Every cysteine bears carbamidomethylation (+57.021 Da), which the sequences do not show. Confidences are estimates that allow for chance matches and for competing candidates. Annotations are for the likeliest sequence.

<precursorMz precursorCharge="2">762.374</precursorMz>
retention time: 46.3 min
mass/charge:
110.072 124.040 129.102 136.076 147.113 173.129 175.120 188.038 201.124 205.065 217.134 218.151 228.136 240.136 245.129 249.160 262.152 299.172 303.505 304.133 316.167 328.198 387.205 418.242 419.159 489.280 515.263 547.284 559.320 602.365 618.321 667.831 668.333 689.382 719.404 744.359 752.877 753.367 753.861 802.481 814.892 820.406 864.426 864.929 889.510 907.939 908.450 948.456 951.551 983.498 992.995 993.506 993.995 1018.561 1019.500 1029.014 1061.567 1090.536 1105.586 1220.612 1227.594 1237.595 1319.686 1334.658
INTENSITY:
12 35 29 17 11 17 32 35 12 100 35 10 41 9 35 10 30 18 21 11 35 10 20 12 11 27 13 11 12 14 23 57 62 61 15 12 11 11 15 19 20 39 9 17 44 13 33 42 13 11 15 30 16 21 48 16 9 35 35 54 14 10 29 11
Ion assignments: 175.120 [y1], 205.065 [b2], 240.136 [b3-CH4SO], 262.152 [y2], 304.133 [b3], 419.159 [b4], 489.280 [y4], 602.365 [y5], 753.367 [p-H2O++], 753.861 [p-NH3++], 802.481 [y7], 889.510 [y8], 1018.561 [y9], 1105.586 [y10], 1220.612 [y11], 1319.686 [y12]
Call: GM[Oxidation]VDSESLSLNISR
Posterior probability: 0.99
Next best: nothing close
PTMs: oxidation on M2; Formula: C61H106N18O25S; Protein: Chaperone protein HtpG (htpG, A0ABT6TJ15); Residues: 328-341

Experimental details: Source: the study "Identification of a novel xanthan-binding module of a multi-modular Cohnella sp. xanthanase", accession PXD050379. Sample source (organism): Cohnella sp. Sample conditions: strain: 56 VKM B-36720; genome: JAZDQE000000000; material: culture supernatant (secretome); extract: in-gel tryptic digest. The sample was digested using trypsin. MS2 spectra: HCD, acquired on Q Exactive HF.